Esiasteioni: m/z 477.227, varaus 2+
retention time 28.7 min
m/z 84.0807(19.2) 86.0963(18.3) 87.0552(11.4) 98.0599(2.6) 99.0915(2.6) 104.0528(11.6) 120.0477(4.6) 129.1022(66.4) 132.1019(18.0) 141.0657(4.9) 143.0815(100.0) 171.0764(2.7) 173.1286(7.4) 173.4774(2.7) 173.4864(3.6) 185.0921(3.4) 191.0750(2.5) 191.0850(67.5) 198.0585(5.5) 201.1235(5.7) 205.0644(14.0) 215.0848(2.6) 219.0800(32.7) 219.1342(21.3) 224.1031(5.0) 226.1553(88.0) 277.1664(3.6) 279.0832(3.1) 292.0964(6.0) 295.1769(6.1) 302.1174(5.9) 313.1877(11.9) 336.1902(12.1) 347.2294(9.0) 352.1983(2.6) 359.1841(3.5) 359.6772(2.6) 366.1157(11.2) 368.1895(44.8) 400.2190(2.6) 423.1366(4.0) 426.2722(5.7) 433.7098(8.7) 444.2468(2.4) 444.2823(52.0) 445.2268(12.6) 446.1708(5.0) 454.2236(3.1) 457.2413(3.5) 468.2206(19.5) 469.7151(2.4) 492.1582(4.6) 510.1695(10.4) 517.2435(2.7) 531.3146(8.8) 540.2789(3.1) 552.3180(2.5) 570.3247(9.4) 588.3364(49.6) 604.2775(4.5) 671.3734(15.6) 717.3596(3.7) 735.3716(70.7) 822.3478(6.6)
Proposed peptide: SMM(+15.99)GSPKSL, probability 99%
PTMs: oxidation on M3
Calculated monoisotopic mass: 952.4358 Da
Intensity explained: 73%
Backbone bonds with an ion: 8 of 8
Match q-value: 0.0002
Marked peaks:
- y1, 132.1019
- y2, 219.1342
- y3, 347.2294
- y4, 444.2823
- y5, 531.3146
- y6, 588.3364
- y7, 735.3716
- y7 2+, 368.1895
- y8 2+, 433.7098
- b2, 219.0800
- b3, 366.1157
- b4, 423.1366
- b5, 510.1695
- b8, 822.3478
- y2-H2O, 201.1235
- y4-H2O, 426.2722
- y6-H2O, 570.3247
- y7-CH4SO, 671.3734
- y7-H2O, 717.3596
- y7-CH4SO 2+, 336.1902
- y7-H2O 2+, 359.1841
- y7-NH3 2+, 359.6772
- b3-CH4SO, 302.1174
- b5-CH4SO, 446.1708
- b5-H2O, 492.1582
- a2, 191.0850
- parent-CH4SO 2+, 445.2268
- parent-H2O 2+, 468.2206
- SP internal, 185.0921
- M(+15.99)G internal, 205.0644
- PK internal, 226.1553
- MM(+15.99) internal, 279.0832
- M(+15.99)GS internal, 292.0964
- SPK-H2O internal, 295.1769
- SPK internal, 313.1877
- SPKS internal, 400.2190
- immonium K-NH3, 84.0807
- immonium L/I, 86.0963
- immonium M, 104.0528

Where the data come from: Biological source: Homo sapiens. Recorded for this sample: run type: fraction series; strain: SK-N-MC expressing HLA-A*02:01; material: cells; health: Ewing sarcoma; treatment: interferon gamma; dose: 100 IU/mL; time: 24 h; extract: HLA class I peptides (bb7.2 immunoprecipitation); fraction: 5. The analysis was done without digesting the sample with a protease. The peptide ions were fragmented by HCD; the mass spectrometer was Orbitrap Fusion.